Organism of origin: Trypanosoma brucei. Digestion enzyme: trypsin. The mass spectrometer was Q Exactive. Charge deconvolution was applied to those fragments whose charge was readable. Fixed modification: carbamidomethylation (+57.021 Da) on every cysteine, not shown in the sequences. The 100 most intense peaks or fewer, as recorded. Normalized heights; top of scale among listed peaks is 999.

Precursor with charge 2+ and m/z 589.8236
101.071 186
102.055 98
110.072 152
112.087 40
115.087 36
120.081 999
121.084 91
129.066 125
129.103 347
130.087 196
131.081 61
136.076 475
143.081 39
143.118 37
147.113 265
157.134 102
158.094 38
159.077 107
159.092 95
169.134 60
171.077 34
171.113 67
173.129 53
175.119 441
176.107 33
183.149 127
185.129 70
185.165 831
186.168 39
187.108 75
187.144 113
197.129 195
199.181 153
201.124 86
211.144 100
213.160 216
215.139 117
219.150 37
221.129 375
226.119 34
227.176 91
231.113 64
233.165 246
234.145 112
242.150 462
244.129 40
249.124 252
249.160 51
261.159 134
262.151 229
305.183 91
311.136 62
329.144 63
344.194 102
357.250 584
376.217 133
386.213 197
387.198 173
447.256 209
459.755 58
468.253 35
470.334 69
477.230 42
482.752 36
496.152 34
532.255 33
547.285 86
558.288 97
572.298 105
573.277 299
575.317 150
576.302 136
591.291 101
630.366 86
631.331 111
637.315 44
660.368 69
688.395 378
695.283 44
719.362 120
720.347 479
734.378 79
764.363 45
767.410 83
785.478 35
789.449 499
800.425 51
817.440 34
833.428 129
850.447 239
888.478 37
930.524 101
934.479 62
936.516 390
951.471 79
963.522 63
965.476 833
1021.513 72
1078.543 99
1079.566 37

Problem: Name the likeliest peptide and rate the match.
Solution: TFLQLVSENK
Conf.: confident

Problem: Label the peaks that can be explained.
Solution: 147.11 -> y1, 261.16 -> y2, 477.23 -> y4, 576.30 -> y5, 817.44 -> y7, 930.52 -> y8, 249.12 -> b2, 789.45 -> b7, 129.10 -> y1-H2O, 130.09 -> y1-NH3, 244.13 -> y2-NH3, 558.29 -> y5-H2O, 231.11 -> b2-H2O, 344.19 -> b3-H2O, 221.13 -> a2, 101.07 -> Imm-Q, 102.06 -> Imm-E, 120.08 -> Imm-F, 121.08 -> Imm-F isotope

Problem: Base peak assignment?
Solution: The ion Imm-F accounts for m/z 120.081: the immonium ion of phenylalanine.

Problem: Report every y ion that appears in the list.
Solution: y1, y2, y4, y5, y7 and y8.

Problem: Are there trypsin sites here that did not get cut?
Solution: Zero missed sites.